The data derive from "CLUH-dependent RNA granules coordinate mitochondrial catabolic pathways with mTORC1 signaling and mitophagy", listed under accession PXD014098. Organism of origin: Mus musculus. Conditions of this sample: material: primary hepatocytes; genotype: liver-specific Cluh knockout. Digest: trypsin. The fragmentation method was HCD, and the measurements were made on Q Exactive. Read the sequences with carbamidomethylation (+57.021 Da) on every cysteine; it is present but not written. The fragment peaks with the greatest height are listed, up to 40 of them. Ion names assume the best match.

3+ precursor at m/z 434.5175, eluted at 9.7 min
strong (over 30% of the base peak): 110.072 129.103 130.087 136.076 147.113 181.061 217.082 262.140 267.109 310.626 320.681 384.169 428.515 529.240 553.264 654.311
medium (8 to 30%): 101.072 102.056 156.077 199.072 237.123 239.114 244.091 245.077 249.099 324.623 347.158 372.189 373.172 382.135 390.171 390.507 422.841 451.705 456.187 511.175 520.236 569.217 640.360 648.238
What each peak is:
* 101.07 = Imm-Q
* 102.06 = Imm-E
* 110.07 = Imm-H
* 129.10 = y1-H2O
* 130.09 = y1-NH3
* 136.08 = Imm-Y
* 147.11 = y1
* 217.08 = a2
* 239.11 = internal HT
* 244.09 = internal QD
* 245.08 = b2
* 249.10 = internal EH-H2O
* 262.14 = y2
* 267.11 = internal EH
* 324.62 = b5 2+
* 372.19 = y3-H2O
* 373.17 = y3-NH3
* 382.14 = b3
* 428.52 = prec-H2O 3+
* 451.71 = y7-H2O 2+
* 511.18 = b4
* 520.24 = y8-H2O 2+
* 529.24 = y8 2+
* 553.26 = y4
* 569.22 = b9-H2O 2+
* 648.24 = b5
* 654.31 = y5
Assignment: DEHEHTYQDK (confidence 99%)
Modifications: none; Chemical formula: C54H76N16O22; Matched intensity: 74%; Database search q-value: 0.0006; Measured neutral mass: 1300.531 Da; Termini: one end was not made by the enzyme; Order not fixed by the main ion series: D1-E2, Y7-Q8